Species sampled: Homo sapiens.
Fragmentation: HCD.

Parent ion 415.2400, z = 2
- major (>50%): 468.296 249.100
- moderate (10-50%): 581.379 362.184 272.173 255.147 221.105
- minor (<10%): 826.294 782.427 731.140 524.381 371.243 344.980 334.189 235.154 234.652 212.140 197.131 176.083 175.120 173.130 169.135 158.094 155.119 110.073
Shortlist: {"[-17.0265]-QHLPVPR": 0.99}
PTMs: cyclisation to pyroglutamate on the N-terminus
Error: +5.8 ppm
Intensity explained: 95%
From protein: tRNA wybutosine-synthesizing protein 5 (TYW5, A2RUC4)
Location: 4-10
Precursor neutral mass: 828.465 Da
Residues whose order the peaks leave open: Q1-H2
Peak annotations:
249.10	b2
468.30	y4
221.11	a2
581.38	y5
272.17	y2
362.18	b3
255.15	y2-17
175.12	y1
110.07	imm. H
334.19	a3
371.24	y3
169.14	internal PV-28
234.65	y4(2+)
197.13	internal PV
158.09	y1-17